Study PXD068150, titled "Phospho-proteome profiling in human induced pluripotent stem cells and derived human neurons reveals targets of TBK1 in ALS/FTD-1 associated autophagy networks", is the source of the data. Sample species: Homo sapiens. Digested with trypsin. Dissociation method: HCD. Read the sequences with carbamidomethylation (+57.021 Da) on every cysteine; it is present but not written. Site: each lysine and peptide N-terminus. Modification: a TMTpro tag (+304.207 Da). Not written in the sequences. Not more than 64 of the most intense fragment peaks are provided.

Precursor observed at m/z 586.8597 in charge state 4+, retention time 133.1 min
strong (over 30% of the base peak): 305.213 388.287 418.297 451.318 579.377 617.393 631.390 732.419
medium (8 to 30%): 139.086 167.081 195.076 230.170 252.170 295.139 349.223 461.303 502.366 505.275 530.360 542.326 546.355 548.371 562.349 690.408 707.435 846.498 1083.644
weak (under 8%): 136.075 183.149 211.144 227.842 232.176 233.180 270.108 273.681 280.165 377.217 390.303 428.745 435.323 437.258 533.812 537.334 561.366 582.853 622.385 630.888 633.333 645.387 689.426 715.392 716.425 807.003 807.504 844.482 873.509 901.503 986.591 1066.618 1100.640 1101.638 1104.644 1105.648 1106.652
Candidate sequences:
#1 LQADPKPIS(-18.01)PQQK | 90%
Formula: C88[13C]21H181N21[15N]6O28
Calculated mass: 2343.4096 Da
Mass error: +0.0 ppm
Backbone bonds with an ion: 10 of 12
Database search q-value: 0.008
Protein: Protein cordon-bleu (COBL, O75128)
Location: 807-819
Measured neutral mass: 2343.410 Da
Stretches of unproven order: P5-K6, S9-P10
Peaks accounted for: {"139.086": "int S(-18.01)P-CO", "167.081": "int S(-18.01)P", "183.149": "int PI-CO", "211.144": "int PI", "280.165": "int PIS(-18.01)", "295.139": "int S(-18.01)PQ", "305.213": "tag ion", "377.217": "int PIS(-18.01)P", "390.303": "a1", "418.297": "b1", "428.745": "y5-NH3++", "437.258": "y5++", "451.318": "y1", "502.366": "int PK-CO", "505.275": "int PIS(-18.01)PQ", "530.360": "int PK", "533.812": "y7-NH3++", "542.326": "y7++", "546.355": "b2", "561.366": "y2-H2O", "562.349": "y2-NH3", "579.377": "y2", "617.393": "b3", "622.385": "b6-H2O++", "631.390": "b6++", "633.333": "int PIS(-18.01)PQQ", "645.387": "int DPK", "689.426": "y3-H2O", "690.408": "y3-NH3", "707.435": "y3", "715.392": "b4-NH3", "716.425": "int ADPK", "732.419": "b4", "807.003": "y9++", "807.504": "y9++ isotope", "873.509": "y5", "986.591": "y6", "1066.618": "y7-NH3", "1083.644": "y7"}